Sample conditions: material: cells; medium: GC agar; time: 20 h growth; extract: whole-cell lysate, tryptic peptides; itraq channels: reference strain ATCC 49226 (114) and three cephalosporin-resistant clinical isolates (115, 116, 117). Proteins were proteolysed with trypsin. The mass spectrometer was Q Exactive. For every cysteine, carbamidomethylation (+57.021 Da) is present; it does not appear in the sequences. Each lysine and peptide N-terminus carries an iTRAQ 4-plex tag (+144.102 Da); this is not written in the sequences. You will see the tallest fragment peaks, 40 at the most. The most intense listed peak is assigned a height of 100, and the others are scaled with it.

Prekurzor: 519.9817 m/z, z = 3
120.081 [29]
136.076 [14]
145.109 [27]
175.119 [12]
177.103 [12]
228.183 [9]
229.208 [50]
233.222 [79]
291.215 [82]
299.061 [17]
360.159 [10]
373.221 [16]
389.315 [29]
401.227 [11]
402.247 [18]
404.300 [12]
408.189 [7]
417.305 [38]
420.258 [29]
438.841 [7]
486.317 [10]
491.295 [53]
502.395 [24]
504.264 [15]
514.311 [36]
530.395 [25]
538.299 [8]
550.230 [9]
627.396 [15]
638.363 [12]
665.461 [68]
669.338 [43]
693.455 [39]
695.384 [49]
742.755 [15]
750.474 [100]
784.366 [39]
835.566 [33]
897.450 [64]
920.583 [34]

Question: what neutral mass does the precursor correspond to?
By the relation M = (m/z − 1.00728) × 3, M is 1556.923 Da.

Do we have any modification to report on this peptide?
No modifications to list.

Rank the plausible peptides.
KLYGIGFAEK, 99%

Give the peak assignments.
b4+ 750.474; y1+ 291.215; a3+ 665.461; y3+ 491.295; y5+ 695.384; b3+ 693.455; b1+ 417.305; prec-NH3+++ 514.311; b6+ 920.583; a1+ 389.315; imm(F) 120.081; y2+ 420.258; intact tag 145.109; b2+ 530.395; a2+ 502.395; y2-H2O+ 402.247; imm(Y) 136.076; y4+ 638.363

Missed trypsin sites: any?
1 found, after K1.